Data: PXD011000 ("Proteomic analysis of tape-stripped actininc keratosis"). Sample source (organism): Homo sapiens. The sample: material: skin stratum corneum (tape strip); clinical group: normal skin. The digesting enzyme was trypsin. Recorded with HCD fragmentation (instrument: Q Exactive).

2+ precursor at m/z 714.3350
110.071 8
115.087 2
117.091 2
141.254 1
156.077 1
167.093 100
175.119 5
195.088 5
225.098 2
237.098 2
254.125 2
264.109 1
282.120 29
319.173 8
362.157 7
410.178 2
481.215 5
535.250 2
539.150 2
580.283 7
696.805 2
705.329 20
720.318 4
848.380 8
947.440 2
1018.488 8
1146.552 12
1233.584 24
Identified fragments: 167.093 is a1, 282.120 is b2, 1233.584 is y12, 705.329 is p-H2O++, 1146.552 is y11, 1018.488 is y10, 848.380 is y8, 110.071 is Imm-H, 319.173 is y3, 580.283 is b5, 481.215 is b4, 175.119 is y1, 410.178 is b3, 254.125 is a2, 535.250 is y5, 264.109 is b2-H2O
Peptide: H(cam)SQAVQGQSEGSR, about even / (cam)-HSQAVQGQSEGSR, about even
These differ only in where the modification sits.
Species: Homo sapiens